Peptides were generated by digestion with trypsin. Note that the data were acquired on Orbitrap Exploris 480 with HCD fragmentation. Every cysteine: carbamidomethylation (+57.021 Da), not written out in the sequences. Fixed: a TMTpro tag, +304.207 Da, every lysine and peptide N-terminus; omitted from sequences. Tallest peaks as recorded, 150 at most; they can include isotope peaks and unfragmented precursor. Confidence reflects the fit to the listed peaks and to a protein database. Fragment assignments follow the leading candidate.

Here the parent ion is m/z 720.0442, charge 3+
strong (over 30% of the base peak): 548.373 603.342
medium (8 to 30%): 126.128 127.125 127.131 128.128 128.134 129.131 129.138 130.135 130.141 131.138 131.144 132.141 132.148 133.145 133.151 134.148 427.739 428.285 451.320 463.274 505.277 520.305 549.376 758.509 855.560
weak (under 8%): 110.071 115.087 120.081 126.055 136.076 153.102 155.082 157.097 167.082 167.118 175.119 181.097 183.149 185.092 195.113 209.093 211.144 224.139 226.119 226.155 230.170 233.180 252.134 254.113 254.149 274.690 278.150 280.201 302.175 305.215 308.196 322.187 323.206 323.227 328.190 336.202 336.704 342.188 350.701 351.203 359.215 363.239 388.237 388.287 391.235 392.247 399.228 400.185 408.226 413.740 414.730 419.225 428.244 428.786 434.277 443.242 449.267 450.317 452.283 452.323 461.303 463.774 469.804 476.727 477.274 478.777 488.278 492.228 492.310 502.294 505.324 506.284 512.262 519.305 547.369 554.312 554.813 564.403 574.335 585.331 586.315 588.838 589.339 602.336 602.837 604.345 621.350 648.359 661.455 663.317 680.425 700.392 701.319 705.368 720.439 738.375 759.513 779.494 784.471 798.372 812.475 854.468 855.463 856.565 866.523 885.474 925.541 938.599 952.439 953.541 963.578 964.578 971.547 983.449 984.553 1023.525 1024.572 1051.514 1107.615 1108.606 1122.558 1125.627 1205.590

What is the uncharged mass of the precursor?
Take the m/z, subtract 1.00728, multiply what remains by 3, and you get 2157.111 Da.

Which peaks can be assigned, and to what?
m/z 451.320: y1
m/z 548.373: y2
m/z 274.690: y2++
m/z 661.455: y3
m/z 758.509: y4
m/z 855.560: y5
m/z 428.285: y5++
m/z 1107.615: y7
m/z 554.312: y7++
m/z 392.247: b1
m/z 520.305: b2
m/z 701.319: b3
m/z 798.372: b4
m/z 952.439: b6
m/z 1051.514: b7
m/z 1122.558: b8
m/z 938.599: y6-H3PO4
m/z 469.804: y6-H3PO4++
m/z 505.324: y7-H3PO4++
m/z 680.425: y11-H3PO4++
m/z 502.294: b2-H2O
m/z 603.342: b3-H3PO4
m/z 700.392: b4-H3PO4
m/z 854.468: b6-H3PO4
m/z 953.541: b7-H3PO4
m/z 1024.572: b8-H3PO4
m/z 1205.590: b9-H3PO4
m/z 492.310: a2
m/z 1023.525: a7
m/z 155.082: int PG
m/z 157.097: int GV
m/z 167.118: int PP-CO
m/z 183.149: int PI-CO
m/z 195.113: int PP
m/z 211.144: int PI
m/z 252.134: int PPG
m/z 254.149: int PGV
m/z 308.196: int PPI
m/z 351.203: int PPGV
m/z 305.215: tag ion
m/z 126.128: reporter ion
m/z 127.125: reporter ion
m/z 127.131: reporter ion
m/z 128.128: reporter ion
m/z 128.134: reporter ion
m/z 129.131: reporter ion
m/z 129.138: reporter ion
m/z 130.135: reporter ion
m/z 130.141: reporter ion
m/z 131.138: reporter ion
m/z 131.144: reporter ion
m/z 132.141: reporter ion
m/z 132.148: reporter ion
m/z 133.145: reporter ion
m/z 133.151: reporter ion
m/z 134.148: reporter ion
m/z 428.786: y5++ iso1
m/z 452.323: y1 iso1
m/z 549.376: y2 iso1
m/z 554.813: y7++ iso1
m/z 604.345: b3-H3PO4 iso1
m/z 759.513: y4 iso1
m/z 856.565: y5 iso1

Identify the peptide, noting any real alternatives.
{"SQT[Phospho]PPGVAT[Phospho]PPIPK": "99%"}

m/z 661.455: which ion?
That's y3 at m/z 661.455, in other words the last 3 residues (IPK), charge 1+.

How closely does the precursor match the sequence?
The computed m/z is 720.0450; the error is therefore -1.2 ppm.

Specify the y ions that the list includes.
y1, y2, y3, y4, y5 and y7.